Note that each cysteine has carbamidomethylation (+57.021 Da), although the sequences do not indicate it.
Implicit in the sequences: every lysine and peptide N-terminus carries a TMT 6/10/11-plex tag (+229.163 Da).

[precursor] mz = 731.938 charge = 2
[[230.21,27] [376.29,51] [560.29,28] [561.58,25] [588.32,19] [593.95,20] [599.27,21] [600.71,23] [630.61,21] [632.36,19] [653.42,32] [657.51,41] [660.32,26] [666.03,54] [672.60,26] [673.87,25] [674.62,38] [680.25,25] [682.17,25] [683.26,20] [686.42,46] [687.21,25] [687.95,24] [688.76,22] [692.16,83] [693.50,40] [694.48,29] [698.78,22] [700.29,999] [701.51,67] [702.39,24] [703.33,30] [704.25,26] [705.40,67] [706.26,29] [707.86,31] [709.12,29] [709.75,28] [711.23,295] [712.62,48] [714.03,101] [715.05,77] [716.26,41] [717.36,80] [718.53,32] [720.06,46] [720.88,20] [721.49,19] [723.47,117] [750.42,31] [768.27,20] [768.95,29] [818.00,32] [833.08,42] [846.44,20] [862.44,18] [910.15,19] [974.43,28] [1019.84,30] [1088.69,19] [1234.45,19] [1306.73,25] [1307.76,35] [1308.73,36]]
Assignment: QQLM[+15.9949]EVLK
Confidence: 0.98
Share of listed intensity explained: 36%
Cleavages seen: 4 of 7
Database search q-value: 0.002
Protein match: Myb-binding protein 1A (Mybbp1a, Q7TPV4)
Position in protein: 757-764
Annotation: 376.29 y1, 599.27 b3, 700.29 y4-NH3, 717.36 y4, 718.53 y4 isotope, 846.44 y5-H2O, 974.43 b6

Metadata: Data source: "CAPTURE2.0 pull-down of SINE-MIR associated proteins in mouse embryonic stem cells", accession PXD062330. Derived from Mus musculus. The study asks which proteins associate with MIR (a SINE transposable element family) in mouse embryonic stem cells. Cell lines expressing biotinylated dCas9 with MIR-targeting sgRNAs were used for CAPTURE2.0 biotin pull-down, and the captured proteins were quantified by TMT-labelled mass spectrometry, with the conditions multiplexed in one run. Proteolysis: trypsin. Measured on Orbitrap Eclipse (CID). Expect fragment mass errors of up to 0.5 m/z.